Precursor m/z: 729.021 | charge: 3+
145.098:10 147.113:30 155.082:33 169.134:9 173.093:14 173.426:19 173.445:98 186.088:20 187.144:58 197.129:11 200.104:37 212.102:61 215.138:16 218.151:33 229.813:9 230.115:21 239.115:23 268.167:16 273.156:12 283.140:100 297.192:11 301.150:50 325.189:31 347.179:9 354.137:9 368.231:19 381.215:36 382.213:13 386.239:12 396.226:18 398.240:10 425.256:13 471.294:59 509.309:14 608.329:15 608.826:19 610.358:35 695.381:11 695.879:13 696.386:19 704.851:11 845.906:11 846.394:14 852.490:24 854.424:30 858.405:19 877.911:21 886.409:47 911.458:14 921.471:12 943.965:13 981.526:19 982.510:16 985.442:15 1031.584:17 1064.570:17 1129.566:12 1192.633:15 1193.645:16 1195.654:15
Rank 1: AGATIGGANSEQM(ox)EEITKYAK
Reliability: 0.99
Molecular formula: C91H149N25O35S; Monoisotopic mass: 2184.0369 Da; Share of listed intensity explained: 42%; Cleavages seen: 10 of 20; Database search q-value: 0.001; Species: Clostridioides difficile; Measured neutral mass: 2184.041 Da; Order taken from the database: A1-A3, G6-M13, E15-I16
Peak annotations:
ion	m/z
y1	147.113
int. GGA	186.088
b3	200.104
int. GAT-H2O	212.102
y2	218.151
int. GAT	230.115
a4	273.156
b4-H2O	283.140
b4	301.150
y3	381.215
b5-H2O	396.226
y4	509.309
y5	610.358
y7	852.490
y16-NH3^2	877.911
y16^2	886.409
y8	981.526
y9-CH4SO	1064.570

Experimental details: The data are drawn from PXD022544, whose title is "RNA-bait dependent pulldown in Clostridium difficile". The biological source of the sample is Clostridioides difficile 630. Sample details: strain: 630; material: cell lysate; extract: RNA-bait pull-down eluate (streptavidin beads). The digestion used trypsin. The instrument was Orbitrap Fusion, and the fragmentation method was HCD.